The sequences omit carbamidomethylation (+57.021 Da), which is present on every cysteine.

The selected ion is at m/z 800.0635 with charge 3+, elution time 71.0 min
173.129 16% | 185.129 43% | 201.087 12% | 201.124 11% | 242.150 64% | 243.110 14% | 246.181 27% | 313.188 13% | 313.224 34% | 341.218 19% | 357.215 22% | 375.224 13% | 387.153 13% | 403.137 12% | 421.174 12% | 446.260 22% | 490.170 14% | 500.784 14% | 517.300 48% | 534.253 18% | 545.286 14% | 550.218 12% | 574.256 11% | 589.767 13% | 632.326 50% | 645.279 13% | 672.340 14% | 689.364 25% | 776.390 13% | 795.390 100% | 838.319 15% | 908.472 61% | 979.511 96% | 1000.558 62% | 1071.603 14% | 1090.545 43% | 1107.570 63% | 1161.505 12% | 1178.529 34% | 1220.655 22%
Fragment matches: 185.129 b2 | 201.087 internal-AE | 242.150 b3 | 243.110 internal-NQ | 246.181 y2 | 313.188 internal-LQA | 313.224 a4 | 341.218 b4 | 357.215 y3-H2O | 375.224 y3 | 387.153 internal-DAAE | 403.137 internal-CNQ | 421.174 internal-YDAA | 446.260 y4 | 490.170 internal-SCNQ | 517.300 y5 | 545.286 y10-H2O(2+) | 632.326 y6 | 672.340 b7-NH3 | 689.364 b7 | 776.390 b8 | 795.390 y7 | 908.472 y8 | 979.511 y9 | 1090.545 y10-NH3 | 1107.570 y10 | 1161.505 b11-NH3 | 1178.529 b11 | 1220.655 y11
Top candidate: ALGVSNFSCNQLQALYDAAEVK (confident, 99%)
Mods: only the fixed ones; Theoretical neutral mass: 2397.1635 Da; Mass error: +2.2 ppm; Intensity explained: 82%; Bond coverage: 15 of 21; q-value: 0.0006

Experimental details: Enzymatic digestion was performed using trypsin. How were the ions fragmented? By HCD.